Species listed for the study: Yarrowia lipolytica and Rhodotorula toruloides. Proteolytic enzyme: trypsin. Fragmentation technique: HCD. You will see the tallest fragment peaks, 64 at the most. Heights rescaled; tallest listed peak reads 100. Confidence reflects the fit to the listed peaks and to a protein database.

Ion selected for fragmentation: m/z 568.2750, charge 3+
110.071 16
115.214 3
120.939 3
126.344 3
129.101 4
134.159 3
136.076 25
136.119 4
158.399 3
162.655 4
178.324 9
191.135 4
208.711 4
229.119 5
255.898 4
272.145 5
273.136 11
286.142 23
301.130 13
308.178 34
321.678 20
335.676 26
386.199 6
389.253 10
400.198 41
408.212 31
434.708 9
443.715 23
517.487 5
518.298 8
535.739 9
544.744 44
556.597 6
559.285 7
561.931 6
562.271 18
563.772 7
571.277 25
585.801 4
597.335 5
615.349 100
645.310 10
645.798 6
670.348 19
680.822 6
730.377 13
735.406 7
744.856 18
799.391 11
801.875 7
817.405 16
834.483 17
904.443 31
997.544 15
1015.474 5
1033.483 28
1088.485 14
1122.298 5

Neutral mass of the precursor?
(m/z − 1.00728) × 3 = 1701.803 Da.

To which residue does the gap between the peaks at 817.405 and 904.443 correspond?
A difference of 87.038 is observed; it matches serine (S), residue mass 87.032.

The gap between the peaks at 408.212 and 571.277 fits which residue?
Gap 163.065: tyrosine (Y), residue mass 163.063.

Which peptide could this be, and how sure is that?
NRHYVESSDPETLR
Certainty: 0.99
Alternative assignments: none close

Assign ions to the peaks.
* 615.35 = y5
* 544.74 = b9 2+
* 400.20 = b6 2+
* 308.18 = y5 2+
* 904.44 = y8
* 408.21 = b3
* 1033.48 = y9
* 335.68 = b5 2+
* 571.28 = b4
* 136.08 = Y immonium
* 286.14 = b4 2+
* 443.72 = b7 2+
* 670.35 = b5
* 562.27 = parent-H2O 3+
* 817.41 = y7
* 110.07 = H immonium
* 1088.49 = b9
* 730.38 = y6
* 301.13 = HY internal
* 273.14 = HY-CO internal
* 799.39 = b6
* 389.25 = y3
* 535.74 = b9-H2O 2+
* 434.71 = b7-H2O 2+
* 518.30 = y4
* 1015.47 = y9-H2O
* 597.34 = y5-H2O
* 229.12 = VE internal

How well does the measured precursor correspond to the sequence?
Calculated m/z: 568.2763; error: -2.3 ppm.

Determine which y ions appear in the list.
y3, y4, y5, y6, y7, y8 and y9.

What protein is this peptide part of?
DNA 3'-5' helicase (FGENESH: predicted gene_2.356, A0A0K3CDU2, Rhodotorula toruloides), residues 329 to 342; the same sequence is also encoded elsewhere (other genes: 3).